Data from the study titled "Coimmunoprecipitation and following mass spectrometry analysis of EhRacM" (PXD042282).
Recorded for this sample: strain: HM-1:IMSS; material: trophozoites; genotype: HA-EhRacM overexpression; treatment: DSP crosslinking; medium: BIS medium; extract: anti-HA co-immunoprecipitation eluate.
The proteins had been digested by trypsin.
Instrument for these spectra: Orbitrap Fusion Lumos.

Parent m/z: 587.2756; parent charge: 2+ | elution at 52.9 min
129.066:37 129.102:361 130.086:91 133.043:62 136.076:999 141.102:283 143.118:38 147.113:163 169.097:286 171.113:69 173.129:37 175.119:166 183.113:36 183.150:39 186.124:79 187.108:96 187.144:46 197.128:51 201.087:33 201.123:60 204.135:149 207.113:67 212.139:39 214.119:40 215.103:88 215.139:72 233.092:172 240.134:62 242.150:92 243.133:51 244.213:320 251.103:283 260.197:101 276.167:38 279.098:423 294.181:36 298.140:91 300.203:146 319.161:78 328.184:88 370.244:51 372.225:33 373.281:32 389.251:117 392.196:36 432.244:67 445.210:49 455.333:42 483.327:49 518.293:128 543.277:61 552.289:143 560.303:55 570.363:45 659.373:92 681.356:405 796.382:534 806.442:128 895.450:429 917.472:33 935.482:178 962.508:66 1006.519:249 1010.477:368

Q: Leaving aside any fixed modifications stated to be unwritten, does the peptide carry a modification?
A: No, nothing to report.

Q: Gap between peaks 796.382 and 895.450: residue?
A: The gap amounts to 99.068; the matching residue is valine (V) at residue mass 99.068.

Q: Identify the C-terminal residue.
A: It is arginine (R).

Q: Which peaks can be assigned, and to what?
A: y1 (175.119), y2 (276.167), y3 (389.251), y4 (518.293), y5 (681.356), y6 (796.382), y7 (895.450), y8 (1010.477), b2 (279.098), y3-NH3 (372.225), a2 (251.103), internal DV-CO (187.108), internal LT-CO (187.144), internal LT-H2O (197.128), internal DV (215.103), internal LT (215.139), internal EL (243.133), Imm-Y (136.076)

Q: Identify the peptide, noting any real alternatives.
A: YDVDYELTR (prob. 0.99)
Another precursor seems to contribute: APAEFVQIDGK (2+), giving y1 (147.113), b2 (169.097), y2 (204.135), b3 (240.134), y3 (319.161), y4 (432.244), y5 (560.303), y6 (659.373), y7 (806.442), y8 (935.482), y9 (1006.519)